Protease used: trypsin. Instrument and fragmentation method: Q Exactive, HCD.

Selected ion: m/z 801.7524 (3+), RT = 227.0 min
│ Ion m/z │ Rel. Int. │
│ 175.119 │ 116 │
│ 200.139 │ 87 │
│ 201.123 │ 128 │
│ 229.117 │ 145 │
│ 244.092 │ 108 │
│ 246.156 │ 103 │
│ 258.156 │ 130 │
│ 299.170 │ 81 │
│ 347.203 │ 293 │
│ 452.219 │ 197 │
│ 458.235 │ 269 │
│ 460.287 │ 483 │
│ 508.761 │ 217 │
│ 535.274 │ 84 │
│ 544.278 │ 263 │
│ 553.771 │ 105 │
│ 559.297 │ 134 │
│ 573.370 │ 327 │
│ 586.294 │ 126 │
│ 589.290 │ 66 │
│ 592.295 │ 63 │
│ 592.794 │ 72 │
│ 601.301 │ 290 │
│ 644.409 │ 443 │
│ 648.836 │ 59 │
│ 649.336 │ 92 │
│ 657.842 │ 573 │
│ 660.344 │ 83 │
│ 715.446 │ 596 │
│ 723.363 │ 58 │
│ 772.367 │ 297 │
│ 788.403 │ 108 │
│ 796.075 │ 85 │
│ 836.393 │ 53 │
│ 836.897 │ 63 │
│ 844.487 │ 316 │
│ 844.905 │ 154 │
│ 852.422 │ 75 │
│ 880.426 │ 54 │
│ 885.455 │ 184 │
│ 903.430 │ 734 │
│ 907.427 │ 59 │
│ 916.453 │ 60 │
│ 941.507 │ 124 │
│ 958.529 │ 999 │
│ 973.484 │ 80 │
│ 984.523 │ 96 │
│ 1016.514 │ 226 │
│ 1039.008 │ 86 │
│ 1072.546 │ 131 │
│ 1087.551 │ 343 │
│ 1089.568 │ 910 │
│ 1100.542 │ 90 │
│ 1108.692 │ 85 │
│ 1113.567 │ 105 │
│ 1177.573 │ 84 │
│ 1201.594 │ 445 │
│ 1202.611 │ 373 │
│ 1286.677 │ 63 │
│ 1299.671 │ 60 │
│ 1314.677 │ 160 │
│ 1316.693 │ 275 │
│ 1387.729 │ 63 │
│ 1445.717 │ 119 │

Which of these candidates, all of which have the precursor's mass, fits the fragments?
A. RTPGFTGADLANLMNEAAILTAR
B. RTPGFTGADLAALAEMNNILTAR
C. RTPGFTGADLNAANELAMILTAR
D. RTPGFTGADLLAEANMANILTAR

Answer: A, RTPGFTGADLANLMNEAAILTAR.

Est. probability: 0.99
Peak assignments: 175.12 [y1], 246.16 [y2], 347.20 [y3], 460.29 [y4], 573.37 [y5], 644.41 [y6], 715.45 [y7], 844.49 [y8], 958.53 [y9], 1089.57 [y10], 1316.69 [y12], 1387.73 [y13], 258.16 [b2], 559.30 [b5], 660.34 [b6], 788.40 [b8], 903.43 [b9], 452.22 [b9 2+], 1016.51 [b10], 508.76 [b10 2+], 1087.55 [b11], 544.28 [b11 2+], 1201.59 [b12], 601.30 [b12 2+], 1314.68 [b13], 657.84 [b13 2+], 1445.72 [b14], 723.36 [b14 2+], 844.91 [b16 2+], 880.43 [b17 2+], 941.51 [y9-NH3], 1072.55 [y10-NH3], 1299.67 [y12-NH3], 535.27 [b11-H2O 2+], 592.30 [b12-H2O 2+], 648.84 [b13-H2O 2+], 836.39 [b16-NH3 2+], 907.43 [b18-NH3 2+], 1286.68 [a13], 796.08 [p-NH3 3+], 201.12 [int. DL-CO], 229.12 [int. DL], 244.09 [int. NE], 299.17 [int. LAN], 592.79 [b12-H2O 2+ M+1], 649.34 [b13-H2O 2+ M+1], 836.90 [b16-NH3 2+ M+1]